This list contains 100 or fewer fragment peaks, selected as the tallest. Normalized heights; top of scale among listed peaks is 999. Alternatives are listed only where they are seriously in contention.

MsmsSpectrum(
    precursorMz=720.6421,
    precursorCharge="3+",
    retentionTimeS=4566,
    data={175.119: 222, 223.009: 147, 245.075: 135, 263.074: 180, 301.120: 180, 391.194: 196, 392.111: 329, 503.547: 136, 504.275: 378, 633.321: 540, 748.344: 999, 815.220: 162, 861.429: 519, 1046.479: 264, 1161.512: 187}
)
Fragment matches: 175.119 (y1 +R) | 391.194 (y3 +SE) | 504.275 (y4 +I) | 633.321 (y5 +E) | 748.344 (y6 +D) | 861.429 (y7 +L) | 263.074 (b2 +M(+15.99)D) | 392.111 (b3 +E) | 245.075 (int DE)
Proposed peptides:
  M(+15.99)DEYMEALDGQLDEISER 90%
Calculated monoisotopic mass: 2158.9035 Da | Error: +0.5 ppm | Intensity explained: 76% | Bonds covered: 8 of 17 | From protein: Non-heme iron-containing ferritin (SPD_1402, A0A0H2ZMB7) | Location: 63-80 | Neutral mass: 2158.904 Da | Residues whose order the peaks leave open: M1-D2, Y4-Q11, S16-E17

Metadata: The study covers Streptococcus pneumoniae TIGR4 and Streptococcus pneumoniae D39. Experimental condition: strain: D39; genotype: wild type; material: cell lysate; extract: size-exclusion fractions 4-5, >10 kDa, SDS-PAGE band. Cleaved with trypsin. Mass spectrometer: Q Exactive HF. Fragmentation method: HCD.